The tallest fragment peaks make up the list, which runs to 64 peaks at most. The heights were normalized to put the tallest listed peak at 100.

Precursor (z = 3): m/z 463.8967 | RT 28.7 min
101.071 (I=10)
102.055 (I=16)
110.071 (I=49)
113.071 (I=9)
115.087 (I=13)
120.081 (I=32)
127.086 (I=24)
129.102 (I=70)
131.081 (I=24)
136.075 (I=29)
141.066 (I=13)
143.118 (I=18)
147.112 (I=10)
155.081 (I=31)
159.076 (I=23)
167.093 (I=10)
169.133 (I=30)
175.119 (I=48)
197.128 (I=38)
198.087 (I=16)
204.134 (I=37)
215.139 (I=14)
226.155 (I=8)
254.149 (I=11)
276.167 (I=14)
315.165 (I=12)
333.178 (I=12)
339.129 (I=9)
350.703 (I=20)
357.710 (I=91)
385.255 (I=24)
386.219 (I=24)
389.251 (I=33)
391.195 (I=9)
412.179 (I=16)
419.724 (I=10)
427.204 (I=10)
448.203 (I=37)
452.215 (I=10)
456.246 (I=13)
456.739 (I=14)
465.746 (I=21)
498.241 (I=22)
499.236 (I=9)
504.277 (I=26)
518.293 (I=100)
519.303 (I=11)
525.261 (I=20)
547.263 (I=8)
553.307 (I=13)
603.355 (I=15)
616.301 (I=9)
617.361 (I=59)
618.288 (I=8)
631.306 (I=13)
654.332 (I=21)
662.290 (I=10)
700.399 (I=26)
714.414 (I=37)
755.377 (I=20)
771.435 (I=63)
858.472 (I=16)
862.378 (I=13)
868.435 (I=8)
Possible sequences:
1) [+42.0106]-GNPTGQQFEITR [0.99]
Mods: acetylation on the N-terminus | Chemical formula: C59H92N18O21 | Precursor mass error: -0.1 ppm | Bonds covered: 6 of 11 | Protein's organism: Amycolatopsis mediterranei | Order not shown by the fragments: G1-T4, G5-Q7
Annotation:
| m/z | ion |
|---|---|
| 101.071 | imm Q |
| 102.055 | imm E |
| 120.081 | imm F |
| 175.119 | y1+ |
| 276.167 | y2+ |
| 333.178 | y5++ |
| 389.251 | y3+ |
| 412.179 | b4+ |
| 518.293 | y4+ |

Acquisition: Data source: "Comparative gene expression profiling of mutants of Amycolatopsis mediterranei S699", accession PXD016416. Sample organism: Amycolatopsis mediterranei S699. Recorded for this sample: material: cells. Protease used: trypsin. The mass spectrometer was Q Exactive.